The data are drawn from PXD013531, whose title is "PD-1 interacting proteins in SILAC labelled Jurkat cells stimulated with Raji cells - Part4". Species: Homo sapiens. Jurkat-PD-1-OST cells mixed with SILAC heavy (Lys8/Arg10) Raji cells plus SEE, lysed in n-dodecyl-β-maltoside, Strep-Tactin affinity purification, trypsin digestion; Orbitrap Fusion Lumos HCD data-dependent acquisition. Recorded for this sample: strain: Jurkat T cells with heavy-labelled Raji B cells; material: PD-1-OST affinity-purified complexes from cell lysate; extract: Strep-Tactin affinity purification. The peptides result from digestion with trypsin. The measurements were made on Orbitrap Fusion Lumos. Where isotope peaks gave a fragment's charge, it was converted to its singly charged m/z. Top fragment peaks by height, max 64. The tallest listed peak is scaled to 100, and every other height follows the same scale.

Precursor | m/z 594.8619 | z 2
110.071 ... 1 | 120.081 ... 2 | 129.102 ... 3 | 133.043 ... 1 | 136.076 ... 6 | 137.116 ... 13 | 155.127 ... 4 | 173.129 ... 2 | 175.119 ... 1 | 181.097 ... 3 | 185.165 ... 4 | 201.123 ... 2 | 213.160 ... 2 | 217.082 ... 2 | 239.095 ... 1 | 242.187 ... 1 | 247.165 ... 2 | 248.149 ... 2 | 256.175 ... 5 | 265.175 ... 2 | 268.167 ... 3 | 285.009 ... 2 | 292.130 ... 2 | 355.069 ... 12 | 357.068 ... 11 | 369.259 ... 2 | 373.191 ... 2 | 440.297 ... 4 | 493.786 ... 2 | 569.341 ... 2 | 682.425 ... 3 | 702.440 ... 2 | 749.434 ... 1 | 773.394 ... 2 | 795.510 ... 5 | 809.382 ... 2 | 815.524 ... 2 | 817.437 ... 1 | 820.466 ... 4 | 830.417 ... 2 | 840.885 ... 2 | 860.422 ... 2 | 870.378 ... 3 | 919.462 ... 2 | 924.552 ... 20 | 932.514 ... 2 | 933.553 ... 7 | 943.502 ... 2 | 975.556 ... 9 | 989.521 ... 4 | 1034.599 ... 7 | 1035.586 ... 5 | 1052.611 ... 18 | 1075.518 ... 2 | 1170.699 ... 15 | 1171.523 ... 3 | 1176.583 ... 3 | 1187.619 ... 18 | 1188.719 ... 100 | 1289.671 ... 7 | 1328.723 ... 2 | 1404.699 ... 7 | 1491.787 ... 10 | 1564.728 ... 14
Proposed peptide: K(+8.01)QELLEALTK(+8.01)
Confidence: 0.99
Next best: none
Modified residues: a heavy SILAC label on K1 and a heavy SILAC label on K10
Elemental formula: C40[13C]12H93N9[15N]4O17
Monoisotopic mass: 1187.7096 Da
Error: -0.3 ppm
Intensity explained: 53%
Cleavages seen: 9 of 9
Species: Homo sapiens
Observed mass: 1187.709 Da
Assignments:
137.116	y1-18
155.127	y1
247.165	b2-18
248.149	b2-17
256.175	y2
265.175	b2
369.259	y3
440.297	y4
569.341	y5
682.425	y6
749.434	b6
795.510	y7
820.466	b7
924.552	y8
933.553	b8
1034.599	b9
1035.586	y9-17
1052.611	y9
1188.719	parent